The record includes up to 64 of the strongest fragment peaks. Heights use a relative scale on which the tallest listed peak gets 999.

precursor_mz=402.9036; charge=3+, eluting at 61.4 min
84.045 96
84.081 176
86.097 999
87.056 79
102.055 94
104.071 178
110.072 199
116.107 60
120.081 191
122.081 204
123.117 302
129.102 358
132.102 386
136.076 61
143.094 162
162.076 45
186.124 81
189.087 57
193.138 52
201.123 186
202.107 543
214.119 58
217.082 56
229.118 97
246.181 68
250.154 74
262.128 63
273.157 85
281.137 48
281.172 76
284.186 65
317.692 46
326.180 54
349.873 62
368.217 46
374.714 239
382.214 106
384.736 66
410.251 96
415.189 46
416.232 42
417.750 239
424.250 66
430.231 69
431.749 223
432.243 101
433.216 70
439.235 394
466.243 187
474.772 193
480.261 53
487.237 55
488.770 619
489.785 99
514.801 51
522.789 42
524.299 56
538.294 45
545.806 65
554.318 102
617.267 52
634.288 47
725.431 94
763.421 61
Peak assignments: {"y1+": 132.102, "y9++": 554.318, "b2+": 229.118, "b6+": 725.431, "b7++": 431.749, "b8++": 488.770, "y9-NH3++": 545.806, "b8-NH3++": 480.261, "a2+": 201.123, "immonium E-H2O": 84.045, "immonium L/I": 86.097, "immonium N": 87.056, "immonium E": 102.055, "immonium H": 110.072}
Potential peptides:
1. VEIRNLHNVL: 0.99
Mods: none; Formula: C53H91N17O15; Mass error: +0.8 ppm; Intensity explained: 37%; Cleavages seen: 6 of 9; Protein match: Centromere protein F (CENPF, P49454); Protein's organism: Homo sapiens; Measured neutral mass: 1205.689 Da; Order taken from the database: I3-L6

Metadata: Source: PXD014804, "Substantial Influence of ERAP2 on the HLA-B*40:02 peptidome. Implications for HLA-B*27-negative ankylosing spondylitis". The analysed material came from Homo sapiens. Conditions of this sample: strain: HMy2.C1R transfected with HLA-B*40:02; material: B lymphoblastoid cells; extract: HLA class I-bound peptides (W6/32 immunoaffinity, acid elution). There was no protease digestion in this experiment. The measurements used Q Exactive as the mass spectrometer and HCD for fragmentation.